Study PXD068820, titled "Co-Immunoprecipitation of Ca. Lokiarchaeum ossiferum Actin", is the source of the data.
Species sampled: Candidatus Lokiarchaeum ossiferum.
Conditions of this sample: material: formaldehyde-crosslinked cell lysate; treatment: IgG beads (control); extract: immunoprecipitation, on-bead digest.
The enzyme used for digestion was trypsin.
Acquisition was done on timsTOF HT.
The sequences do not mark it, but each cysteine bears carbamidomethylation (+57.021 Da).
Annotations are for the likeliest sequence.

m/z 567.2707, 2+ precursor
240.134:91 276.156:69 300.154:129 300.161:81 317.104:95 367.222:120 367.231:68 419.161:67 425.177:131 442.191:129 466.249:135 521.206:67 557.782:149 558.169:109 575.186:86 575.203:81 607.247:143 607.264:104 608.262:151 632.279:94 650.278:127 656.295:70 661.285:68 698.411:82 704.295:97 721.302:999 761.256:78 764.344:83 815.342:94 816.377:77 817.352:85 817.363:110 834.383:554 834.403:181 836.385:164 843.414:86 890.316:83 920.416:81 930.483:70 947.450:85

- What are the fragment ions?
  276.156 (y2), 300.154 (b3), 607.264 (y5), 721.302 (y6), 816.377 (y7-H2O), 817.352 (y7-NH3), 834.383 (y7), 947.450 (y8)

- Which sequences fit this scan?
  ADLLNSDEEK
Certainty: very strong

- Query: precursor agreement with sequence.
  Error +1.8 ppm vs. calculated m/z 567.2697.

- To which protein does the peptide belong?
  GTP-binding protein (NEF87_004439, A0ABY6I008), residues 141 to 150.